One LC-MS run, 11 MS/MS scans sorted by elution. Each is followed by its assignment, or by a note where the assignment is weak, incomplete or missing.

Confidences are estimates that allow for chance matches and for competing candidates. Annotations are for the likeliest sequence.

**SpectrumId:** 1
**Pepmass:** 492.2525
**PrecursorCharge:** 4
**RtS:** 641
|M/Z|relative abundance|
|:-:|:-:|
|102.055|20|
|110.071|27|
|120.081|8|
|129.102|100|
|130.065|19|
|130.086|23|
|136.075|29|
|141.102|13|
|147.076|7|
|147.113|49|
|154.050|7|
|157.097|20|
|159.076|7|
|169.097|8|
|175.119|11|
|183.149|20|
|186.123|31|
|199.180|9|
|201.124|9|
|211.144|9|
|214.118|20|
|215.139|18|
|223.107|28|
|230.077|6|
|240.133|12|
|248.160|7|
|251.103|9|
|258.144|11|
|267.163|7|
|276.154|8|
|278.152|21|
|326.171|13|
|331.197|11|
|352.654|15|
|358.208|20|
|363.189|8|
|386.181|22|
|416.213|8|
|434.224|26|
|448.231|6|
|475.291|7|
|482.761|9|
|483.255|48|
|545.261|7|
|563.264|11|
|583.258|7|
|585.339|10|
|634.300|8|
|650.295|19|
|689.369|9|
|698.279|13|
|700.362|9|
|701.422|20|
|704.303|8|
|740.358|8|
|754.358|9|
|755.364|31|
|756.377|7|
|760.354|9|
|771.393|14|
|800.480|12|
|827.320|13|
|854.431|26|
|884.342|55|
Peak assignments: 102.06 = immonium E, 110.07 = immonium H, 129.10 = y1-H2O, 130.09 = y1-NH3, 147.11 = y1, 258.14 = y2-H2O, 276.15 = y2, 416.21 = y4-H2O, 434.22 = y4, 448.23 = b4, 545.26 = y5-H2O, 563.26 = y5, 650.30 = y6, 689.37 = b6
Top candidate: PVHNLQKPLDSSSEGTEK
Certainty: probable
Residues whose order the peaks leave open: P1-N4, L5-Q6, K7-S12, G15-T16

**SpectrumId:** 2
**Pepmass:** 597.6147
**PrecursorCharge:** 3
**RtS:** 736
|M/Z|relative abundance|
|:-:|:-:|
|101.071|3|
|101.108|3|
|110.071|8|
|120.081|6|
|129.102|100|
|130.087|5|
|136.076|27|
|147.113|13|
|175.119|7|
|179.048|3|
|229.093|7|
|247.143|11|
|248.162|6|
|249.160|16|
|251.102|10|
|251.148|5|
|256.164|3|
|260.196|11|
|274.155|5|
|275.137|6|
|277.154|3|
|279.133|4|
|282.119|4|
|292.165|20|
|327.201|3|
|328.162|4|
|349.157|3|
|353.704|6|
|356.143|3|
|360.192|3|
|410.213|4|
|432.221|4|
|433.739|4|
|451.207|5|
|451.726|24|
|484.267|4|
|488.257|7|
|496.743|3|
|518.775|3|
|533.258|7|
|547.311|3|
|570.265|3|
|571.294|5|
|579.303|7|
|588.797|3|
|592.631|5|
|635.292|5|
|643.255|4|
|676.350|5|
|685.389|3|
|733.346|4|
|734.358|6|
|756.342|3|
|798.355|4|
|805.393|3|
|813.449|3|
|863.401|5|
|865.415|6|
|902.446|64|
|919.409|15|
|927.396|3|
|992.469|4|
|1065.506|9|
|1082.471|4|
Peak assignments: 101.07 = immonium Q, 101.11 = immonium K, 110.07 = immonium H, 136.08 = immonium Y, 175.12 = y1, 282.12 = b3, 410.21 = b4, 432.22 = b8^2, 488.26 = y4, 496.74 = b9^2, 571.29 = y5-CH4SO, 635.29 = y5, 734.36 = y6-CH4SO, 798.36 = y6, 863.40 = y7-CH4SO, 927.40 = y7, 992.47 = b9
Top candidate: SGHKPNLEEYM(ox)QNAR selected as M+1
Certainty: probable
Residues whose order the peaks leave open: S1-H3, P5-E8, Q12-A14

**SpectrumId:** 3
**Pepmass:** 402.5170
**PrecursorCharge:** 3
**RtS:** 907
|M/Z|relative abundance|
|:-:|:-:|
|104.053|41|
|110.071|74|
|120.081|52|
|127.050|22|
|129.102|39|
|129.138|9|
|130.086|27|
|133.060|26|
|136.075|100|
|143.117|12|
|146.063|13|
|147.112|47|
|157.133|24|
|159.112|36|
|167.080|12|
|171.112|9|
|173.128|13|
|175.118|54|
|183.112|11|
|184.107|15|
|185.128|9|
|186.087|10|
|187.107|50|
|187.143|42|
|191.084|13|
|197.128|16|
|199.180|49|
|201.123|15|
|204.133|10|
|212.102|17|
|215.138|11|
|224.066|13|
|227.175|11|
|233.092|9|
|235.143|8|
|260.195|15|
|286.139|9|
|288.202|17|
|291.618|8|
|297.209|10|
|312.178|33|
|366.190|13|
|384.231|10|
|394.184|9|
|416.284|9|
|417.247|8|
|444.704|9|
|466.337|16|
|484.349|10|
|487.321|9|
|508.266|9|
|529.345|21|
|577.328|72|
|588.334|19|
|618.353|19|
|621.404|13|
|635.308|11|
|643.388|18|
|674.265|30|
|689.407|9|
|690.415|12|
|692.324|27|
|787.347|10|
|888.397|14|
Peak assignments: 104.05 = immonium M, 110.07 = immonium H, 175.12 = y1, 191.08 = a2, 312.18 = y2, 394.18 = y6^2, 444.70 = y7^2, 674.27 = y5, 787.35 = y6, 888.40 = y7
Top candidate: MSVTLSC(cam)DHR
Certainty: uncertain

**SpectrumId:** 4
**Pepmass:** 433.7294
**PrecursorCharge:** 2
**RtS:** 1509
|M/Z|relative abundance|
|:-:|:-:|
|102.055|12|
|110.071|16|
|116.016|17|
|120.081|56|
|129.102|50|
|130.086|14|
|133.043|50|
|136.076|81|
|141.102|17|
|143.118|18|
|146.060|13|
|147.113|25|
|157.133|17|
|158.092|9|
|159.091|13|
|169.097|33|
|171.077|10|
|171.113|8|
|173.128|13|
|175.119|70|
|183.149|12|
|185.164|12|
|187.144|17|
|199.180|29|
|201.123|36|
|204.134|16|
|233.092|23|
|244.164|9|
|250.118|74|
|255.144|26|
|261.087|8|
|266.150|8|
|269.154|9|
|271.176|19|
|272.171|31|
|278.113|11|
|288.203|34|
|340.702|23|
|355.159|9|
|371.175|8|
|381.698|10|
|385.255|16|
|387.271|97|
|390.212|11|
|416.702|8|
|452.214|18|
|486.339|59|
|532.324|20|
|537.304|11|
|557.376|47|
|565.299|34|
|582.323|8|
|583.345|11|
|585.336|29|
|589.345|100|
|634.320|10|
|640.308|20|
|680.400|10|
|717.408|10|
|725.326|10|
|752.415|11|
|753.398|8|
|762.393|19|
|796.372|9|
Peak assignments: 120.08 = immonium F, 136.08 = immonium Y, 158.09 = y1-NH3, 175.12 = y1, 250.12 = a2, 255.14 = y2-NH3, 261.09 = b2-NH3, 272.17 = y2, 278.11 = b2, 385.26 = y3, 532.32 = y4, 589.35 = y5, 752.42 = y6
Top candidate: NYGFIPR
Certainty: secure
Residues whose order the peaks leave open: none

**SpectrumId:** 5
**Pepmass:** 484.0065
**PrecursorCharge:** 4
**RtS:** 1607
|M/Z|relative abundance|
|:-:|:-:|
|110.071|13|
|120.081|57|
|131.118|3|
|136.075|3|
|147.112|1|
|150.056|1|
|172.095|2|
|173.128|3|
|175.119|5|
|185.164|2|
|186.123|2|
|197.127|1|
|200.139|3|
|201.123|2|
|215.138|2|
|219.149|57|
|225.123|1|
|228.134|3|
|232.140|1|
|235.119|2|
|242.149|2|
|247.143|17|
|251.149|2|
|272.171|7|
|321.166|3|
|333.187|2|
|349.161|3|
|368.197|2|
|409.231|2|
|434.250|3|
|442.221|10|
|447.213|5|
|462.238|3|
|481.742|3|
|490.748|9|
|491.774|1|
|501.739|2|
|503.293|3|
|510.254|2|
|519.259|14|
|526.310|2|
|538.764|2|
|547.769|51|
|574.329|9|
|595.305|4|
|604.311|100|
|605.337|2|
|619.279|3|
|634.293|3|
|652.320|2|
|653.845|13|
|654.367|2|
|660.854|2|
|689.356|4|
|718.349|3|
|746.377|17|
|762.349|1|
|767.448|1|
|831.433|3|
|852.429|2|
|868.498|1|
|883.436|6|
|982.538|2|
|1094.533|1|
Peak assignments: 110.07 = immonium H, 136.08 = immonium Y, 175.12 = y1, 272.17 = y2, 368.20 = y9^3, 409.23 = y3, 619.28 = b5, 652.32 = y5, 718.35 = b6, 831.43 = b7, 852.43 = y7
Top candidate: YSRPDVLHLTVNEHPR
Certainty: probable
Residues whose order the peaks leave open: Y1-D5, H8-L9, T10-V11, N12-E13

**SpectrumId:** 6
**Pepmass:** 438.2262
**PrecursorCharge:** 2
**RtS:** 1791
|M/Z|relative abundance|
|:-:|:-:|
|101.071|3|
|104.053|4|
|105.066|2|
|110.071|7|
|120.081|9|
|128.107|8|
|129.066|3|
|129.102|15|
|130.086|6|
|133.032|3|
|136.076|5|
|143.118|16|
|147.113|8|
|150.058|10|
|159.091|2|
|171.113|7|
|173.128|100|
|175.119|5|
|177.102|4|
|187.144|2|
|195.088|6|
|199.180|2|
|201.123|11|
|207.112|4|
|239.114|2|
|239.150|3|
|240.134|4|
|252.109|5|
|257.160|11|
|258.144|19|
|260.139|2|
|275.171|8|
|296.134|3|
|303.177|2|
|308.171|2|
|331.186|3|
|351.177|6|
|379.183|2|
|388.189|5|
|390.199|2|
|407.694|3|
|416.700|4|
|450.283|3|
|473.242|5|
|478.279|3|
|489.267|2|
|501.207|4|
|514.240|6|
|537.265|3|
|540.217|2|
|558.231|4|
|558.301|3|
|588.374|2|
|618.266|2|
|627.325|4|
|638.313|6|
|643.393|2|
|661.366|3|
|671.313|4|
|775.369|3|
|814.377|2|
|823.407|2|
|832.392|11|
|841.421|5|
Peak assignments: 104.05 = immonium M, 110.07 = immonium H, 136.08 = immonium Y, 150.06 = y1, 252.11 = b2, 351.18 = b3, 514.24 = b4, 627.33 = b5
Top candidate: NHVYLVM
Certainty: uncertain

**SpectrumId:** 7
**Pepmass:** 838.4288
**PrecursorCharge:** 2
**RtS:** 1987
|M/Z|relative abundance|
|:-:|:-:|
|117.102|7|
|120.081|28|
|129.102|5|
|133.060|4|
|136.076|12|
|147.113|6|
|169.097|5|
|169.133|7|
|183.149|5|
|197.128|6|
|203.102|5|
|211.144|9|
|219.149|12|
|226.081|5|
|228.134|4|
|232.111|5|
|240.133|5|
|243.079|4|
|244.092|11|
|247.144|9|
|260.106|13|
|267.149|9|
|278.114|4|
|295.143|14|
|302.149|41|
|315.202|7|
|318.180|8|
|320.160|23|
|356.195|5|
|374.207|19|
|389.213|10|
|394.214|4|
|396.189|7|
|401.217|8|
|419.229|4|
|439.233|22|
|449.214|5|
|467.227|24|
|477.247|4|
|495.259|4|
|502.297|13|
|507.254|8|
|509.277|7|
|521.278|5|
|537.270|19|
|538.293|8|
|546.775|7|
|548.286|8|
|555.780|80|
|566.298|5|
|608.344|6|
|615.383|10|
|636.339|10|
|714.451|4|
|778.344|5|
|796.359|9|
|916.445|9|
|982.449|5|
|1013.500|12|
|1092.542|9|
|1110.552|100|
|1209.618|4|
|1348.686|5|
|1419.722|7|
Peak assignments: 120.08 = immonium F, 129.10 = y1-H2O, 147.11 = y1, 169.10 = internal PA, 169.13 = internal VP-CO, 197.13 = internal VP, 219.15 = internal FV-CO, 247.14 = internal FV, 267.15 = internal FF-CO, 295.14 = internal FF, 302.15 = b3-H2O, 315.20 = y3, 320.16 = b3, 394.21 = internal FFV, 396.19 = internal TFF, 439.23 = a4, 449.21 = b4-H2O, 467.23 = b4, 495.26 = internal TFFV, 507.25 = y13^2, 546.78 = y14-H2O^2, 548.29 = b5-H2O, 555.78 = y14^2, 566.30 = b5, 916.45 = y12, 1013.50 = y13, 1092.54 = y14-H2O, 1110.55 = y14, 1209.62 = y15
Top candidate: ATFFVPPGTGGGGGGTPAK
Certainty: probable
Residues whose order the peaks leave open: A1-F3, G8-T16, P17-A18

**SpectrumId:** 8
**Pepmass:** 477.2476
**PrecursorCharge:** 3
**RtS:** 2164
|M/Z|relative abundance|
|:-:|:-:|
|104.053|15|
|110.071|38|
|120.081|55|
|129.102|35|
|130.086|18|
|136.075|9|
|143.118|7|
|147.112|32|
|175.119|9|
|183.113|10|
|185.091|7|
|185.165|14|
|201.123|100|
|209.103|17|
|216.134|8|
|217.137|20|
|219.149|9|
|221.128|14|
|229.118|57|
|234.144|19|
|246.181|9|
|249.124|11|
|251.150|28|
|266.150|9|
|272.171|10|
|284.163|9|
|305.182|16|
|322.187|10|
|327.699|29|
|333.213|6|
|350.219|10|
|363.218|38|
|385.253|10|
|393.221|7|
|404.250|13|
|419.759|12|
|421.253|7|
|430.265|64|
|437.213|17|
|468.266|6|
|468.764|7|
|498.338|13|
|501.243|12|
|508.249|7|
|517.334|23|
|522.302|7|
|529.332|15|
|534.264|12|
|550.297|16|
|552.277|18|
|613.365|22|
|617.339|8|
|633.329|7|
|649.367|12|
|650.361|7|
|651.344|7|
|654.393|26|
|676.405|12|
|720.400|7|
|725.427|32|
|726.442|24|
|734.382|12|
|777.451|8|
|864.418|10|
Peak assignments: 104.05 = immonium M, 110.07 = immonium H, 120.08 = immonium F, 175.12 = y1, 217.14 = a2, 322.19 = y2, 393.22 = y3, 501.24 = y9^2, 508.25 = y4, 864.42 = y8
Top candidate: MLLAHADAVDAFR
Certainty: favoured

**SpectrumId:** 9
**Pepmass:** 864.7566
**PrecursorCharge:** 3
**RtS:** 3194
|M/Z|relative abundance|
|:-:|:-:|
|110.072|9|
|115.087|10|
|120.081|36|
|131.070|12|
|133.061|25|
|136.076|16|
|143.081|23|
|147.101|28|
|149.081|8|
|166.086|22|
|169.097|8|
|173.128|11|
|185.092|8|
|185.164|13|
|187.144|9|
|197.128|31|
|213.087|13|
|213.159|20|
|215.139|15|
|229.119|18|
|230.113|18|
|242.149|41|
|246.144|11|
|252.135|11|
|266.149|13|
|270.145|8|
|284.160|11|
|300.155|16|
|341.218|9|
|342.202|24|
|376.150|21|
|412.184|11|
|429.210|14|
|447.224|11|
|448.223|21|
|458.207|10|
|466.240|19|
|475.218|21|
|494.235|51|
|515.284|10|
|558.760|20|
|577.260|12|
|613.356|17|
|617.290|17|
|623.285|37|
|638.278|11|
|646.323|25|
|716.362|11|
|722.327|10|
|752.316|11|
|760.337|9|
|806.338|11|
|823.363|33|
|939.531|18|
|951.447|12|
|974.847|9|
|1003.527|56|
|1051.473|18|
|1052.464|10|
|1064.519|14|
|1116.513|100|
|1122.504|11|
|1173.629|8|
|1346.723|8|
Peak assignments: 110.07 = immonium H, 115.09 = a2, 120.08 = immonium F, 136.08 = immonium Y, 143.08 = b2, 166.09 = y1, 242.15 = b3, 300.16 = internal AID, 376.15 = internal PDY, 458.21 = y8-NH3^2, 475.22 = internal VPDY, 494.24 = internal PSTAH, 558.76 = y10^2, 617.29 = b6, 623.29 = y5, 638.28 = internal PDYVY, 716.36 = b7, 760.34 = y6, 1116.51 = y10
Top candidate: AAVPDYVYNAIDALPSTAHPMTQF
Certainty: probable
Residues whose order the peaks leave open: P4-Y6, Y8-L14, P15-A18, P20-Q23

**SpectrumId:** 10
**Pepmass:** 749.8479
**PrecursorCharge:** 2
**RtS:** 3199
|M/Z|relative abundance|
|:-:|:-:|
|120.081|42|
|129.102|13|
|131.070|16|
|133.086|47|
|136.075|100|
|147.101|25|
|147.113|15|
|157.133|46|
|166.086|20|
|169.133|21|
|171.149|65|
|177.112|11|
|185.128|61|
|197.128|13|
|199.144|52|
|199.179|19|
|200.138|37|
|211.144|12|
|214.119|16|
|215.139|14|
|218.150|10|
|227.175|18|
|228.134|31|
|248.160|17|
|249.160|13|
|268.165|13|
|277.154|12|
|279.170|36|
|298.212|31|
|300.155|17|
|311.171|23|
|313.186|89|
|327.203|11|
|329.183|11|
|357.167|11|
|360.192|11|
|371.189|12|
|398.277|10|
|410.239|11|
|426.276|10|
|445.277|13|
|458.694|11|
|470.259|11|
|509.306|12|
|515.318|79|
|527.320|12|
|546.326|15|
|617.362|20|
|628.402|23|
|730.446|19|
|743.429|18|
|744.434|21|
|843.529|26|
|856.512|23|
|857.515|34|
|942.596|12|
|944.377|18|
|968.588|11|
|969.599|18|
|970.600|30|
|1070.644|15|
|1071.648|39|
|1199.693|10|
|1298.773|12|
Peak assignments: 120.08 = immonium F, 136.08 = immonium Y, 166.09 = y1, 279.17 = y2, 944.38 = b8
Top candidate: ENSQEC(cam)PVYLLF
Certainty: uncertain

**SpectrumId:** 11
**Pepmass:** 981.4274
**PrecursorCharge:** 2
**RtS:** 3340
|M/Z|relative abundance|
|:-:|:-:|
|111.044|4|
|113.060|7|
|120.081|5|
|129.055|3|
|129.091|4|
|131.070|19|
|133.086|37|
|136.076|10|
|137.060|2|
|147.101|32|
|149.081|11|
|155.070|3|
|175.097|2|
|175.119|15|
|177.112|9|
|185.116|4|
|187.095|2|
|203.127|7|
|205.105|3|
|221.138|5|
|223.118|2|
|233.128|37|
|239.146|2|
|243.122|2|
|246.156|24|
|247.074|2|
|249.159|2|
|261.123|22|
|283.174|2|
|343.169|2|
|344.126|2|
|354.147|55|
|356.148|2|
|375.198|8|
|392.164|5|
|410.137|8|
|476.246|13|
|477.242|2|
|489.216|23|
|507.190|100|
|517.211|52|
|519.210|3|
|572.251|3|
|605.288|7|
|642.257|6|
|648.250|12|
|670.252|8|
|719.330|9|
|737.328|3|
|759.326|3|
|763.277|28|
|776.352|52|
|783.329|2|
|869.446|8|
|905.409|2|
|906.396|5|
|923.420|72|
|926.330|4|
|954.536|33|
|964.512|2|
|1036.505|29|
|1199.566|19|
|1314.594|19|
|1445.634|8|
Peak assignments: 120.08 = immonium F, 136.08 = immonium Y, 175.12 = y1, 233.13 = internal PY-CO, 246.16 = y2, 247.07 = internal MD, 261.12 = internal PY, 354.15 = b3, 375.20 = y3, 392.16 = internal PYM, 410.14 = internal YMD, 476.25 = y4, 489.22 = a4, 507.19 = internal PYMD, 517.21 = b4, 605.29 = y5, 648.25 = b5, 670.25 = internal PYMDY, 719.33 = y6, 759.33 = y7-NH3, 763.28 = b6, 776.35 = y7, 905.41 = y8-H2O, 906.40 = y8-NH3, 923.42 = y8, 1036.51 = y9, 1199.57 = y10, 1314.59 = y11, 1445.63 = y12
Top candidate: C(pyrocam)LPYMDYIFGNETEAR
Certainty: favoured

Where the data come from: Species of origin: Arabidopsis thaliana. The protease used was trypsin. The mass spectrometer used was LTQ, with HCD as the fragmentation method.